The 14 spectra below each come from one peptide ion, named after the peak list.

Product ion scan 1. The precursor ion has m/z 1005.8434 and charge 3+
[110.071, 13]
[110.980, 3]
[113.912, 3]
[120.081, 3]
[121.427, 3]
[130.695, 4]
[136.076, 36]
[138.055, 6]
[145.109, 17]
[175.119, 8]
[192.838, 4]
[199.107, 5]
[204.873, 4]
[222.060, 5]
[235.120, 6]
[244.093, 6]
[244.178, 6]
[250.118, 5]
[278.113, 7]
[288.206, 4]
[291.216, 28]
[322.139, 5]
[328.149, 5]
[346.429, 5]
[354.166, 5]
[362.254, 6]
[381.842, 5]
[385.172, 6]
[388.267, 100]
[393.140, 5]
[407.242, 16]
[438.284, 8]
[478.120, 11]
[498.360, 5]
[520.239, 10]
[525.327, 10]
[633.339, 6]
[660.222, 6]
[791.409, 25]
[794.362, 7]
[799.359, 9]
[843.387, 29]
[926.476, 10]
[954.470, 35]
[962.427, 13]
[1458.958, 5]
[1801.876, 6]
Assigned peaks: 110.071 immonium H, 120.081 immonium F, 136.076 immonium Y, 145.109 intact tag, 235.120 internal HP, 244.093 internal DQ, 244.178 b1, 250.118 internal NY-CO, 278.113 internal NY, 291.216 y1, 322.139 internal TGY, 328.149 internal PET, 385.172 internal PETG, 388.267 y2, 393.140 internal NYD, 407.242 b2, 520.239 internal YDQL, 525.327 y3, 633.339 b4, 791.409 b6, 926.476 a7, 954.470 b7
Shortlist:
1) [+144.1021]-VYPETGYINYDQLEENASLFHPK[+144.1021] [highly likely]
Modifications: an iTRAQ 4-plex tag on the N-terminus and an iTRAQ 4-plex tag on K23 | Residues the ladder does not order: P3-E4, T5-G6, I8-F20

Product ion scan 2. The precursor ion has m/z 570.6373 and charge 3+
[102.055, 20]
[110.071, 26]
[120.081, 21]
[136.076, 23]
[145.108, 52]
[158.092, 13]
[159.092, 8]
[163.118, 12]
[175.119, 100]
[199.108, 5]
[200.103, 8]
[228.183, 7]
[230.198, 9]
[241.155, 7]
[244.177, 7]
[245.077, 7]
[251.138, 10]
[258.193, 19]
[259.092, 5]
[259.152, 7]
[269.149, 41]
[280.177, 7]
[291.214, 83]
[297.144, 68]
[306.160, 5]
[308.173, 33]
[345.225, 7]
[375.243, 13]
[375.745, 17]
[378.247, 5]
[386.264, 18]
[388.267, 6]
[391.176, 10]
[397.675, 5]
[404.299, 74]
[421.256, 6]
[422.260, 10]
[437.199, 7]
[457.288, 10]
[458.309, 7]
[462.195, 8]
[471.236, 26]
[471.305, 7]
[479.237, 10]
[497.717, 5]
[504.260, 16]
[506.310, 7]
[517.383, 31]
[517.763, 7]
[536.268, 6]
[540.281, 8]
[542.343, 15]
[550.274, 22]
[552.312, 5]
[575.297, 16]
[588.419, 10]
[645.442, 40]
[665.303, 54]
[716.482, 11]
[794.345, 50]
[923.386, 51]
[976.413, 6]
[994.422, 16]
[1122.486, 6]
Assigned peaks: 102.055 immonium E, 136.076 immonium Y, 145.108 intact tag, 200.103 internal AAG, 245.077 internal DE, 259.092 internal EE, 259.152 b1, 291.214 y1, 404.299 y2, 479.237 b3, 517.383 y3, 550.274 b4, 588.419 y4, 645.442 y5, 665.303 b5, 716.482 y6, 794.345 b6, 923.386 b7, 976.413 b8-H2O, 994.422 b8, 1122.486 b10
Shortlist:
1) [+144.1021]-NYGADEEAAGALLK[+144.1021] [almost certain]
Modifications: an iTRAQ 4-plex tag on the N-terminus and an iTRAQ 4-plex tag on K14 | Residues the ladder does not order: Y2-G3

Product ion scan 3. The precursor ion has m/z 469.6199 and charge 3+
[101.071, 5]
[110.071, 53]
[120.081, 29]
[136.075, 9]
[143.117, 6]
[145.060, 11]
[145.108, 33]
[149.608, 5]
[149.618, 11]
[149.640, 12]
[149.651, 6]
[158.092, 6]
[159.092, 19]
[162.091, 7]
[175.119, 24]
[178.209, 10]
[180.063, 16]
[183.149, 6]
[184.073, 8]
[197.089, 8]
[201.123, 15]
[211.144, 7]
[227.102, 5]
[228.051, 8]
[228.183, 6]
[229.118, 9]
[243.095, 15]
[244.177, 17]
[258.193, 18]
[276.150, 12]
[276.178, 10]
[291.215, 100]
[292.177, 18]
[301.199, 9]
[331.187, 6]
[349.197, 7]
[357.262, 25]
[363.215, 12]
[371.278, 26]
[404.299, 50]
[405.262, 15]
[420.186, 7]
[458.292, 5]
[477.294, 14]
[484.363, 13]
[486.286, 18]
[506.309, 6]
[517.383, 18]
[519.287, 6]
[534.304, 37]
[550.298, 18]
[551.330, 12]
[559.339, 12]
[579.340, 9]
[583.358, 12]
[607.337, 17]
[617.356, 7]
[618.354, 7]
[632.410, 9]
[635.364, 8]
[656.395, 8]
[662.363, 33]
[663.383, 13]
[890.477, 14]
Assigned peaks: 101.071 immonium Q, 120.081 immonium F, 145.108 intact tag, 291.215 y1, 292.177 b1, 404.299 y2, 405.262 b2, 506.309 a3, 517.383 y3, 534.304 b3, 632.410 y4, 662.363 b4, 890.477 b6
Shortlist:
1) [+144.1021]-FLEQLDLIK[+144.1021] [almost certain]
Modifications: an iTRAQ 4-plex tag on the N-terminus and an iTRAQ 4-plex tag on K9 | Residues the ladder does not order: none

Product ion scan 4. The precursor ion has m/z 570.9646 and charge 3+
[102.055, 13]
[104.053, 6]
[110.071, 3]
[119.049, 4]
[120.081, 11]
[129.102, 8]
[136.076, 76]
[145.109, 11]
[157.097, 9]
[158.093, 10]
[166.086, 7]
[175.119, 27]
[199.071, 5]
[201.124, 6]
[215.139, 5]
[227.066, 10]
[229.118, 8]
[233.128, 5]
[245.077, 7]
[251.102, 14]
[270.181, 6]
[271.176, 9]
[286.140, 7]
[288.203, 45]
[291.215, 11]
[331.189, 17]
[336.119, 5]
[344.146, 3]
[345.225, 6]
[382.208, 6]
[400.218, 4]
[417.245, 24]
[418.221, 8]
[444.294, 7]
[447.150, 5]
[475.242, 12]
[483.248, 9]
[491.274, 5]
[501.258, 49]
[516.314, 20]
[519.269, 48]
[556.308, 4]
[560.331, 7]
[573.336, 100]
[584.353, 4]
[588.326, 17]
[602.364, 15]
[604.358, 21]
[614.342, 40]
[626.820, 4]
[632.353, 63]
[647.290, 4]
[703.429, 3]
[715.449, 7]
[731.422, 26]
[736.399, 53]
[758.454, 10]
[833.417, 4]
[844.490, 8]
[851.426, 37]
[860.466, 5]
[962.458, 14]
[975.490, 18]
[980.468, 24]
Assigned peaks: 102.055 immonium E, 129.102 internal GV-CO, 136.076 immonium Y, 145.109 intact tag, 157.097 internal GV, 158.093 y1-NH3, 175.119 y1, 201.124 internal VE-CO, 215.139 internal TL, 227.066 internal ED-H2O, 229.118 internal VE, 245.077 internal ED, 271.176 y2-NH3, 286.140 internal GVE, 288.203 y2, 331.189 b1, 336.119 internal DYG, 344.146 internal VED, 417.245 y3, 418.221 b2, 491.274 a3, 501.258 b3-H2O, 516.314 y4, 519.269 b3, 556.308 y5-NH3, 573.336 y5, 604.358 a4, 614.342 b4-H2O, 632.353 b4, 703.429 a5, 731.422 b5, 736.399 y6, 833.417 y7-H2O, 851.426 y7, 860.466 b6, 962.458 y8-H2O, 975.490 b7, 980.468 y8
Shortlist:
1) [+144.1021]-WSTLVEDYGVELR [almost certain]
Modifications: an iTRAQ 4-plex tag on the N-terminus | Residues the ladder does not order: none

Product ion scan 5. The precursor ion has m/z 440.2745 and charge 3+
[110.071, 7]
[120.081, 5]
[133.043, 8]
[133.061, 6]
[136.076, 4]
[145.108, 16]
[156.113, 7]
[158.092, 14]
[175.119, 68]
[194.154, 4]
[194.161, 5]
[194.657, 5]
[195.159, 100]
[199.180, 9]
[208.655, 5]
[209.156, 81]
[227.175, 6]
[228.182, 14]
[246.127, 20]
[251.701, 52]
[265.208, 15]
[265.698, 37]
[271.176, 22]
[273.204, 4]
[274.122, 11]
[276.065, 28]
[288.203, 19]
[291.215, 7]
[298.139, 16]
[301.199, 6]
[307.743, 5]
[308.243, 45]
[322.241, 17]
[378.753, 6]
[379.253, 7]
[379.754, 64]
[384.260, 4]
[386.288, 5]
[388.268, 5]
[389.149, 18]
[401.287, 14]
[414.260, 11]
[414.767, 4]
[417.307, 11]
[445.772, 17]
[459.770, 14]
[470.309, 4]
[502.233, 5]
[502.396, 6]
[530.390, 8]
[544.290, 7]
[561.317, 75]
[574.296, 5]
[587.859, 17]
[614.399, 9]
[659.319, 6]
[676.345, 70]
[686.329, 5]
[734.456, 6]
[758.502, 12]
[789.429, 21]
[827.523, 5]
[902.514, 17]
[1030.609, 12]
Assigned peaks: 133.043 immonium C(cam), 145.108 intact tag, 158.092 y1-NH3, 175.119 y1, 199.180 internal LI-CO, 209.156 b1 2+, 227.175 internal LI, 246.127 internal C[+57.0215]I-CO, 265.698 b2 2+, 271.176 y2-NH3, 274.122 internal C[+57.0215]I, 276.065 internal DC[+57.0215], 288.203 y2, 322.241 b3 2+, 379.754 b4 2+, 384.260 y3-NH3, 389.149 internal IDC[+57.0215], 401.287 y3, 417.307 b1, 459.770 b5 2+, 502.233 internal LIDC[+57.0215], 502.396 a2, 530.390 b2, 544.290 y4-NH3, 561.317 y4, 659.319 y5-NH3, 676.345 y5, 758.502 b4, 789.429 y6, 902.514 y7
Shortlist:
1) [+144.1021]-K[+144.1021]LIDC[+57.0215]ILR [almost certain]
Modifications: an iTRAQ 4-plex tag on the N-terminus, an iTRAQ 4-plex tag on K1 and carbamidomethylation on C5 | Residues the ladder does not order: none

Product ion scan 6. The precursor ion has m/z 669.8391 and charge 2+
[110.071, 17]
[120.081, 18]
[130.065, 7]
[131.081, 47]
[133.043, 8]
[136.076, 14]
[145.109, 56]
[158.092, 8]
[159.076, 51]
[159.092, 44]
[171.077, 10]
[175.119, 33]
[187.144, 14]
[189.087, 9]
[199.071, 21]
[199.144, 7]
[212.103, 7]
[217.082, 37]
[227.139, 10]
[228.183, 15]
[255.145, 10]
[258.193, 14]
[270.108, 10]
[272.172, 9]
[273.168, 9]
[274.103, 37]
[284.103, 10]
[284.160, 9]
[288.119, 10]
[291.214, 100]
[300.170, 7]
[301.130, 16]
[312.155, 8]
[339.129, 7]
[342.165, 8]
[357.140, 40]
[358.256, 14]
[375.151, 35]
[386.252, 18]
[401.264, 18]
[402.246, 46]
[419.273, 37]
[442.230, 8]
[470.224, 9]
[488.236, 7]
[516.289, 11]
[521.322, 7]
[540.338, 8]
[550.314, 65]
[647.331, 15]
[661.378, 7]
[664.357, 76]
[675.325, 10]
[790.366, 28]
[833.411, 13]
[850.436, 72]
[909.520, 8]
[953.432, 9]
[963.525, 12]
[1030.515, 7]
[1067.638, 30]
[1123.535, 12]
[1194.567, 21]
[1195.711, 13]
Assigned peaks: 120.081 immonium F, 133.043 immonium C(cam), 136.076 immonium Y, 145.109 intact tag, 158.092 y1-NH3, 175.119 y1, 255.145 y2-NH3, 272.172 y2, 273.168 b2, 358.256 a3, 386.252 b3, 790.366 y6, 953.432 y7, 1123.535 y9
Shortlist:
1) [+144.1021]-AGLYPNFC[+57.0215]PR [highly likely]
Modifications: an iTRAQ 4-plex tag on the N-terminus and carbamidomethylation on C8 | Residues the ladder does not order: P5-C8

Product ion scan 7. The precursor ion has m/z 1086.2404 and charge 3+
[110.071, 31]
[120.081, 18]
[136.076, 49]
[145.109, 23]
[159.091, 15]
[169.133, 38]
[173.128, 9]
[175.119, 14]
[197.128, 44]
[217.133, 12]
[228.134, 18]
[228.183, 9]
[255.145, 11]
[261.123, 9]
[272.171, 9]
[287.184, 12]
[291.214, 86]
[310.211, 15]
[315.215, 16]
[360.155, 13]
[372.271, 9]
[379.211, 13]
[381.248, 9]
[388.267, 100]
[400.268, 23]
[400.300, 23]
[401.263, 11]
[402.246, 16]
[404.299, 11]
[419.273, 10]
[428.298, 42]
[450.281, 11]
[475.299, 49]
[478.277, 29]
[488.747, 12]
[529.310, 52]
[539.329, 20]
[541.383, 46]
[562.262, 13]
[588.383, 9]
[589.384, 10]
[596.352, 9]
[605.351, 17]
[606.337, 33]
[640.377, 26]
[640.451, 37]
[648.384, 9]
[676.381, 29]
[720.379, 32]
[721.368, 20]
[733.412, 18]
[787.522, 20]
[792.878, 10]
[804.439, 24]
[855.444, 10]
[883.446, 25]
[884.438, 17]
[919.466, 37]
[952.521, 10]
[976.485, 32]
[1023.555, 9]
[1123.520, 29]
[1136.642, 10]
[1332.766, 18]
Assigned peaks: 120.081 immonium F, 136.076 immonium Y, 145.109 intact tag, 169.133 internal PV-CO, 197.128 internal PV, 228.134 internal NL, 287.184 b2, 291.214 y1, 310.211 internal IPV, 372.271 a3, 381.248 internal IGIP, 388.267 y2, 400.268 b3, 475.299 y3, 529.310 b4, 588.383 y4, 648.384 a5, 676.381 b5, 804.439 b6, 919.466 b7, 952.521 y7, 976.485 b8, 1023.555 y8, 1123.520 b9, 1136.642 y9, 1332.766 y11
Shortlist:
1) [+144.1021]-AALEFQDGM[+15.9949]YANLGIGIPVLASNYISPK[+144.1021] [almost certain]
Modifications: an iTRAQ 4-plex tag on the N-terminus, oxidation on M9 and an iTRAQ 4-plex tag on K28 | Residues the ladder does not order: A1-A2, Y10-I17, P18-V19, S22-Y24

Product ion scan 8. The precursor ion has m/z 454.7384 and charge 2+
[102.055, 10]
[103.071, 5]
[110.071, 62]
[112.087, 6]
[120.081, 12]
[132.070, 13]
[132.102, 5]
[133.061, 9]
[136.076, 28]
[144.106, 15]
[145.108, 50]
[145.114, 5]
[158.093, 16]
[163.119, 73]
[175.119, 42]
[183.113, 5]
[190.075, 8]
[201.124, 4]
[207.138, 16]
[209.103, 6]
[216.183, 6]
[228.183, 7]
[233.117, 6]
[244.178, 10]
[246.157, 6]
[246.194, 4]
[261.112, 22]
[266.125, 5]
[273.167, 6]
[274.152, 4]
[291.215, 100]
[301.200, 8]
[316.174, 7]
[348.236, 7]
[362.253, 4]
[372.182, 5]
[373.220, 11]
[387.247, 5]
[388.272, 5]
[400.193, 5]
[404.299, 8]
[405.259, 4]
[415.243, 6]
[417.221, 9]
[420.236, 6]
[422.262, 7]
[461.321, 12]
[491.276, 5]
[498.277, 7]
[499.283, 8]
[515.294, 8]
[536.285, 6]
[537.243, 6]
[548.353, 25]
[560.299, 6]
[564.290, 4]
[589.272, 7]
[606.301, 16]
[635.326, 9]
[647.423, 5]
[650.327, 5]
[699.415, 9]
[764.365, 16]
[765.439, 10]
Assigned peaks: 102.055 immonium E, 112.087 immonium R-NH3, 120.081 immonium F, 145.108 intact tag, 158.093 y1-NH3, 175.119 y1, 246.157 a1, 274.152 b1, 400.193 y4-NH3, 417.221 y4, 564.290 y5, 589.272 b4-NH3, 606.301 b4, 635.326 y6
Shortlist:
1) [+144.1021]-EAFNAGR [almost certain]
Modifications: an iTRAQ 4-plex tag on the N-terminus | Residues the ladder does not order: A5-G6

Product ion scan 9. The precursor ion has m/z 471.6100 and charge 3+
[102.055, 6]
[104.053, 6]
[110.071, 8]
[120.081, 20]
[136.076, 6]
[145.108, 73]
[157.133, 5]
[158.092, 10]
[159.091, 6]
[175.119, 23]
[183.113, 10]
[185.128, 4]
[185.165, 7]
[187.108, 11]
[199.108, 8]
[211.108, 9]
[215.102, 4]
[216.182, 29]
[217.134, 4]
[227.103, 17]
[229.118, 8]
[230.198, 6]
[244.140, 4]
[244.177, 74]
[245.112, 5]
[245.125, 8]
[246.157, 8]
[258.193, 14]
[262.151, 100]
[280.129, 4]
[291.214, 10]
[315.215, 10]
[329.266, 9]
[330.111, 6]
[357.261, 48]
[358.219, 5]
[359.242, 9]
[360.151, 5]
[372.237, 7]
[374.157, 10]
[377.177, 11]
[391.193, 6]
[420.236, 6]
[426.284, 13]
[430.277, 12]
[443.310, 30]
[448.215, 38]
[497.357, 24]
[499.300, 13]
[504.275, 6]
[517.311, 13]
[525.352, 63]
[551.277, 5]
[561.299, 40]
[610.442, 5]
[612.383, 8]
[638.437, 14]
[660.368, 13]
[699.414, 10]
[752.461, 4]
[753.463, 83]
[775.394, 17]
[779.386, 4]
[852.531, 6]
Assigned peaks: 145.108 intact tag, 157.133 internal LA-CO, 158.092 y1-NH3, 175.119 y1, 185.128 internal LA, 187.108 internal DV-CO, 215.102 internal DV, 229.118 internal LD, 230.198 a1, 244.140 y2-H2O, 245.125 y2-NH3, 258.193 b1, 262.151 y2, 315.215 b2, 360.151 y3-NH3, 377.177 y3, 448.215 y4, 497.357 a4, 525.352 b4, 561.299 y5, 610.442 a5, 638.437 b5, 660.368 y6, 753.463 b6, 775.394 y7, 852.531 b7
Shortlist:
1) [+144.1021]-LGPLLDVLADSR [almost certain]
Modifications: an iTRAQ 4-plex tag on the N-terminus | Residues the ladder does not order: P3-L4

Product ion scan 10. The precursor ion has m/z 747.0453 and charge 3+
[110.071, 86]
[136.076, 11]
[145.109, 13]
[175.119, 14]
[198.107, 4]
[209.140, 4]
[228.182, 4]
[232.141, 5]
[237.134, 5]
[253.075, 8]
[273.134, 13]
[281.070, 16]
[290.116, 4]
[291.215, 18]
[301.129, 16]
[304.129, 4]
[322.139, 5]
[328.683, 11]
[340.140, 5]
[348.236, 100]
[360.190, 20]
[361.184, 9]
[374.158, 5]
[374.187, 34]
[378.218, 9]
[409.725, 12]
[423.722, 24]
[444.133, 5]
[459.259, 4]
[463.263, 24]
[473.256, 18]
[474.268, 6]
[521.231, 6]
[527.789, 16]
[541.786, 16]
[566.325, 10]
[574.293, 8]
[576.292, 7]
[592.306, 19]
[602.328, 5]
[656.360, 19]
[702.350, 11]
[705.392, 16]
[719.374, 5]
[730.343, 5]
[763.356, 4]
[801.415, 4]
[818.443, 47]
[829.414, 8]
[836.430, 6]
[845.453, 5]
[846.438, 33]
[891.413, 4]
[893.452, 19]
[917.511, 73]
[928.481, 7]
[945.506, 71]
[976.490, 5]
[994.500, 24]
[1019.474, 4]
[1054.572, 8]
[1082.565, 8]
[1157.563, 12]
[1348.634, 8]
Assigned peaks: 110.071 immonium H, 136.076 immonium Y, 145.109 intact tag, 209.140 internal VH-CO, 237.134 internal VH, 273.134 internal HY-CO, 290.116 internal TGM, 291.215 y1, 301.129 internal HY, 304.129 internal YTG-H2O, 322.139 internal YTG, 348.236 y2, 374.187 b5 2+, 423.722 b6 2+, 463.263 y3, 473.256 b7 2+, 541.786 b8 2+, 574.293 y4-H2O, 592.306 y4, 702.350 b11 2+, 705.392 y5, 730.343 b5-NH3, 818.443 a6, 829.414 b6-NH3, 836.430 y6, 846.438 b6, 893.452 y7, 917.511 a7, 928.481 b7-NH3, 945.506 b7, 976.490 y8-H2O, 994.500 y8, 1054.572 a8, 1082.565 b8, 1157.563 y9
Shortlist:
1) [+144.1021]-RGQTC[+57.0215]VVHYTGMLEDGK[+144.1021] [almost certain]
Modifications: an iTRAQ 4-plex tag on the N-terminus, carbamidomethylation on C5 and an iTRAQ 4-plex tag on K17 | Residues the ladder does not order: R1-C5

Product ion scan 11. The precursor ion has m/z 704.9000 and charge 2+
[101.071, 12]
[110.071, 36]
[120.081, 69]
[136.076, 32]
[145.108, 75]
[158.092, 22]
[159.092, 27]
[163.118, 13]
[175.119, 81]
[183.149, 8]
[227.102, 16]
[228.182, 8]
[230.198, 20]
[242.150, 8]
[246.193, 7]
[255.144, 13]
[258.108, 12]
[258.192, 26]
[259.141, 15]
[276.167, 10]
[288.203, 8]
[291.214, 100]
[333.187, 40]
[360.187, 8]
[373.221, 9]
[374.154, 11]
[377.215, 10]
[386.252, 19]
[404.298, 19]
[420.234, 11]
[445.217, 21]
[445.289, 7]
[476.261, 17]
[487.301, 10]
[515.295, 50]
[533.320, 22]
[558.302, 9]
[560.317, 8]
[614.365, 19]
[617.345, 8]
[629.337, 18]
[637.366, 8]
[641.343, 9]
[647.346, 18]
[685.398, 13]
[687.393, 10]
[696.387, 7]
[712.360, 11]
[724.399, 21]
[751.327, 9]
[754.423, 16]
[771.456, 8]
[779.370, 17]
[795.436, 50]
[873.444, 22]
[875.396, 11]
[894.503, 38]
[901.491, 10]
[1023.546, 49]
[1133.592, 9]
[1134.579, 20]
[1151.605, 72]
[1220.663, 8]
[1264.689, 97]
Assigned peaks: 101.071 immonium Q, 120.081 immonium F, 145.108 intact tag, 158.092 y1-NH3, 175.119 y1, 230.198 a1, 258.108 internal QE, 258.192 b1, 259.141 y2-NH3, 276.167 y2, 360.187 y3-NH3, 377.215 y3, 386.252 b2, 487.301 a3, 515.295 b3, 614.365 b4, 637.366 y5, 685.398 b5, 696.387 precursor-NH3 2+, 724.399 y6, 754.423 b6-H2O, 795.436 y7, 894.503 y8, 901.491 b7-H2O, 1023.546 y9, 1133.592 y10-H2O, 1134.579 y10-NH3, 1151.605 y10
Shortlist:
1) [+144.1021]-LQEVASFITTR [almost certain]
Modifications: an iTRAQ 4-plex tag on the N-terminus | Residues the ladder does not order: F7-I8

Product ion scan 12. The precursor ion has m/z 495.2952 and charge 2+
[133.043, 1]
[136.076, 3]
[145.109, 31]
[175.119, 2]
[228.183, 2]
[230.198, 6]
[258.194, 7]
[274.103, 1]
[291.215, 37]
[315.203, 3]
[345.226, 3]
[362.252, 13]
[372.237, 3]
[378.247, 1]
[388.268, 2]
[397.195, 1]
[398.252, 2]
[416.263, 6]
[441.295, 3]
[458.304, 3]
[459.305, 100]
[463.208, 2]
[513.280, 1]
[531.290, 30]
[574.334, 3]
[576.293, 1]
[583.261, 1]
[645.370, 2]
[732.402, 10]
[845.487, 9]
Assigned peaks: 145.109 intact tag, 230.198 a1, 258.194 b1, 274.103 internal SAD, 291.215 y1, 345.226 b2, 362.252 y2, 388.268 a3, 398.252 b3-H2O, 416.263 b3, 441.295 y3-H2O, 459.305 y3, 513.280 b4-H2O, 531.290 b4, 574.334 y4, 645.370 y5, 732.402 y6
Shortlist:
1) [+144.1021]-ISADPAK[+144.1021] [almost certain]
Modifications: an iTRAQ 4-plex tag on the N-terminus and an iTRAQ 4-plex tag on K7 | Residues the ladder does not order: none

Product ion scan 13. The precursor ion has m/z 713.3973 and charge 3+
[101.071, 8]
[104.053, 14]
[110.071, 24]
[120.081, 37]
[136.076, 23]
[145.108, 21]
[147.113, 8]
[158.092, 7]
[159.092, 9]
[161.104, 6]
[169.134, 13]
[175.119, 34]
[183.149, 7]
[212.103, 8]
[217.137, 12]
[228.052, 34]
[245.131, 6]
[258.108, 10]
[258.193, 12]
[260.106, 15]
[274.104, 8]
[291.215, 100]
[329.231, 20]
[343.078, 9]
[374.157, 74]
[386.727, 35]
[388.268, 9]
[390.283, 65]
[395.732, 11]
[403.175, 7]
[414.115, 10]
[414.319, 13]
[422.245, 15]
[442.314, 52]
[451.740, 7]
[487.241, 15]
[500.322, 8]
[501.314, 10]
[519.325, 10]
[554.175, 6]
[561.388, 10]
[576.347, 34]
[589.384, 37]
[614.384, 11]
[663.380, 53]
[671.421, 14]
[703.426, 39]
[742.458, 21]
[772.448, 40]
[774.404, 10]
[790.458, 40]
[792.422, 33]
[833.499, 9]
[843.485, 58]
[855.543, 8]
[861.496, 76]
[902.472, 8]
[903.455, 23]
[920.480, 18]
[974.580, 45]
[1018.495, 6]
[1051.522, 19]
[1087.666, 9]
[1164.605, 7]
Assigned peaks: 101.071 immonium Q, 104.053 immonium M, 120.081 immonium F, 145.108 intact tag, 217.137 internal LM-CO, 245.131 internal LM, 258.108 internal QE, 258.193 b1, 260.106 internal MQ, 274.104 internal ESG, 291.215 y1, 329.231 b2, 390.283 y2, 414.319 a3, 442.314 b3, 451.740 y7-H2O 2+, 501.314 y3-H2O, 519.325 y3, 561.388 a4, 576.347 y4, 589.384 b4, 663.380 y5, 703.426 b5, 772.448 b6-H2O, 774.404 y6-H2O, 790.458 b6, 792.422 y6, 833.499 a7, 843.485 b7-H2O, 861.496 b7, 902.472 y7-H2O, 903.455 y7-NH3, 920.480 y7, 974.580 b8, 1051.522 y8, 1087.666 b9, 1164.605 y9
Shortlist:
1) [+144.1021]-LALFNSAILMQESGEVK[+144.1021] [almost certain]
Modifications: an iTRAQ 4-plex tag on the N-terminus and an iTRAQ 4-plex tag on K17 | Residues the ladder does not order: none

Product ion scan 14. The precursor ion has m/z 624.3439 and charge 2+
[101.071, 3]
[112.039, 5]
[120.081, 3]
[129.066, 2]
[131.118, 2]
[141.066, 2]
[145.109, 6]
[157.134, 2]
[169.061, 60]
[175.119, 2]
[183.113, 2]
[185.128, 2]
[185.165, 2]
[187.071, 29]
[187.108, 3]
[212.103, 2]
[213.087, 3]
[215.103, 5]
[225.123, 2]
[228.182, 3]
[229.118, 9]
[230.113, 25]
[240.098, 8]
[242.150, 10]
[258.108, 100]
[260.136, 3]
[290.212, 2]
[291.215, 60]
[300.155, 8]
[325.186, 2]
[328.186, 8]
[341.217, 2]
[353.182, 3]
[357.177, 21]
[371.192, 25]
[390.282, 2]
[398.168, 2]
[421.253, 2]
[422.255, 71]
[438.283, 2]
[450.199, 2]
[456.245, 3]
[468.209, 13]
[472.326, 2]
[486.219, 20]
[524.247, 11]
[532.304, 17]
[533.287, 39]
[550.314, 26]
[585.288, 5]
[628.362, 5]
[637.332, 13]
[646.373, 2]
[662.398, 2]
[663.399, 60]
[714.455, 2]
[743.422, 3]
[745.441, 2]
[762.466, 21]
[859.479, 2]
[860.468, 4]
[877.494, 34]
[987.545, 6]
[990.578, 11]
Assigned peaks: 101.071 immonium Q, 129.066 internal GA, 145.109 intact tag, 157.134 internal AL-CO, 169.061 b2-H2O, 185.128 internal AL, 187.071 b2, 187.108 internal DV-CO, 215.103 internal DV, 229.118 internal LD, 230.113 a3, 240.098 b3-H2O, 242.150 internal LQ, 258.108 b3, 291.215 y1, 300.155 internal ALD, 328.186 internal LDV, 341.217 internal VLQ, 353.182 b4-H2O, 357.177 internal GALD, 371.192 b4, 422.255 y2, 456.245 internal DVLQ, 468.209 b5-H2O, 486.219 b5, 532.304 y3-H2O, 533.287 y3-NH3, 550.314 y3, 585.288 b6, 646.373 y4-NH3, 663.399 y4, 745.441 y5-NH3, 762.466 y5, 859.479 y6-H2O, 860.468 y6-NH3, 877.494 y6, 990.578 y7
Shortlist:
1) [+42.0106]-SGALDVLQMK[+144.1021] [almost certain]
Modifications: acetylation on the N-terminus and an iTRAQ 4-plex tag on K10 | Residues the ladder does not order: S1-G2

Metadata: The sample material stems from Mus musculus. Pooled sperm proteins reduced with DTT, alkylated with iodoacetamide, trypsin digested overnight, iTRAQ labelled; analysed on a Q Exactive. Sample details: material: sperm; itraq mix: Cmtm4 knockout and wild type. Digestion: trypsin. Analysis was carried out on Q Exactive.